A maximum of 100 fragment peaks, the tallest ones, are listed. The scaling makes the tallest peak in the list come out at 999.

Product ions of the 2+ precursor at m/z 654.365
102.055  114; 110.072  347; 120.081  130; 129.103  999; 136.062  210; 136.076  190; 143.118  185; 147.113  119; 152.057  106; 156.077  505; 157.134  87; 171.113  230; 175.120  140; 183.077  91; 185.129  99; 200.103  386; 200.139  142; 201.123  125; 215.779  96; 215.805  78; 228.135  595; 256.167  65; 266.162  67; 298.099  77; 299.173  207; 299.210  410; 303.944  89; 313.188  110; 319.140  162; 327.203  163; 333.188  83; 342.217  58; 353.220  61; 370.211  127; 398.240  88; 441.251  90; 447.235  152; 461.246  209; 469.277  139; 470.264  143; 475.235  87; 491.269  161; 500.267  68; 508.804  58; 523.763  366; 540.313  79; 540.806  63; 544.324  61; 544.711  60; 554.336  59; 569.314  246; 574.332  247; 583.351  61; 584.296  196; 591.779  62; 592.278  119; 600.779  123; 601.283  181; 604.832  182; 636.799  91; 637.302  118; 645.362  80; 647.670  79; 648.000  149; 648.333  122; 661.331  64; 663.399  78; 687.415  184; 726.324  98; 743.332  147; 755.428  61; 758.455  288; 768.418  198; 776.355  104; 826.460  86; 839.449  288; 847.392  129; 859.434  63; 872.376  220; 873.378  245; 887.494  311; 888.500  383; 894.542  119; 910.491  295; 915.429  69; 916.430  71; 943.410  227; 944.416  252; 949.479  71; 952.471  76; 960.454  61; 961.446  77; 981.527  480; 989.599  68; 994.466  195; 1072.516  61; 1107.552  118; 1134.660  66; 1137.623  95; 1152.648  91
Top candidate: VAGVAAALAHKYH
Certainty: 99%
Chemical formula: C60H94N18O15
Calculated monoisotopic mass: 1306.7146 Da
Share of listed intensity explained: 39%
Backbone bonds with an ion: 11 of 12
Cleavage: one end was not made by the enzyme
Stretches of unproven order: L8-A9
Peak labels: 156.077 (y1), 319.140 (y2), 447.235 (y3), 584.296 (y4), 768.418 (y6), 839.449 (y7), 910.491 (y8), 981.527 (y9), 491.269 (y9++), 540.806 (y10++), 1137.623 (y11), 569.314 (y11++), 604.832 (y12++), 171.113 (b2), 228.135 (b3), 327.203 (b4), 398.240 (b5), 469.277 (b6), 540.313 (b7), 989.599 (b11), 1152.648 (b12), 143.118 (a2), 200.139 (a3), 299.210 (a4), 645.362 (prec-H2O++), 256.167 (AAL internal), 299.173 (AGVA internal), 313.188 (VAAA internal), 500.267 (AHKY internal), 110.072 (H immonium), 136.076 (Y immonium)

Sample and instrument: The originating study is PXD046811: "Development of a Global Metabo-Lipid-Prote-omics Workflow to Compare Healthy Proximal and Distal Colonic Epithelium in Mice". Source species: Mus musculus. Sample conditions: genotype: wild type; health: healthy. The peptides come from proteins digested with trypsin. MS2 spectra: HCD, acquired on Q Exactive HF-X.